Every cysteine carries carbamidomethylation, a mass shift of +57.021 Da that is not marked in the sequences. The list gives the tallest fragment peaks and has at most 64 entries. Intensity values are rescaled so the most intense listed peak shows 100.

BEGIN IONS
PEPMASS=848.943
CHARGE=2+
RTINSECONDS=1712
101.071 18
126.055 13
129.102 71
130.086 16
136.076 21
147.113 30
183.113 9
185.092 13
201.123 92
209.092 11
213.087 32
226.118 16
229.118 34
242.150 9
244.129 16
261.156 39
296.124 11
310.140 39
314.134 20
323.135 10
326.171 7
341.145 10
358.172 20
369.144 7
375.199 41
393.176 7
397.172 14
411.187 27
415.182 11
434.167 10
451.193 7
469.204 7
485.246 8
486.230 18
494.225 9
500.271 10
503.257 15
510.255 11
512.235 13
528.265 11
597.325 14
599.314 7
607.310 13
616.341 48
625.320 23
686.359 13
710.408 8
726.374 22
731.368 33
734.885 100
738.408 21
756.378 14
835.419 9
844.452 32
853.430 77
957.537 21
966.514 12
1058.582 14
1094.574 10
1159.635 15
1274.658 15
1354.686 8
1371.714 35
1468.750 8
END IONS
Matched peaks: 147.113 is y1+ +K; 261.156 is y2+ +N; 375.199 is y3+ +N; 503.257 is y4+ +Q; 616.341 is y5+ +L; 731.368 is y6+ +D; 844.452 is y7+ +L; 957.537 is y8+ +L; 1058.582 is y9+ +T; 1159.635 is y10+ +T; 1274.658 is y11+ +D; 1371.714 is y12+ +P; 686.359 is y12++; 734.885 is y13++ +P; 229.118 is b2+ +DL; 326.171 is b3+ +P; 853.430 is b8+; 966.514 is b9+ +L; 129.102 is y1-H2O+; 130.086 is y1-NH3+; 244.129 is y2-NH3+; 358.172 is y3-NH3+; 485.246 is y4-H2O+; 486.230 is y4-NH3+; 599.314 is y5-NH3+; 1354.686 is y12-NH3+; 726.374 is y13-NH3++; 835.419 is b8-H2O+; 201.123 is a2+; 185.092 is internal-PD-CO; 213.087 is internal-PD; 242.150 is internal-LQ; 296.124 is internal-PDT-H2O; 310.140 is internal-PPD; 314.134 is internal-PDT; 411.187 is internal-PPDT; 415.182 is internal-PDTT; 512.235 is internal-PPDTT; 528.265 is internal-PDTTL; 625.320 is internal-PPDTTL; 101.071 is immonium Q
Peptide call: DLPPDTTLLDLQNNK, 0.99
PTMs: none
Chemical formula: C73H121N19O27
Matched intensity: 81%
Protein: Decorin (DCN, O46542)
Taxon: Equus caballus
Residues the ladder does not order: D1-L2

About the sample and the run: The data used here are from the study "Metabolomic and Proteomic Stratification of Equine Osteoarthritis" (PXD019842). The origin of the sample is Equus caballus. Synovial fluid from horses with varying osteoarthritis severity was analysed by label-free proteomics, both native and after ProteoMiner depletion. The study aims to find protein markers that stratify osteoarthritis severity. Sample details: material: synovial fluid; extract: ProteoMiner depleted. Proteins were subjected to digestion with trypsin. What were the spectra measured on? Q Exactive.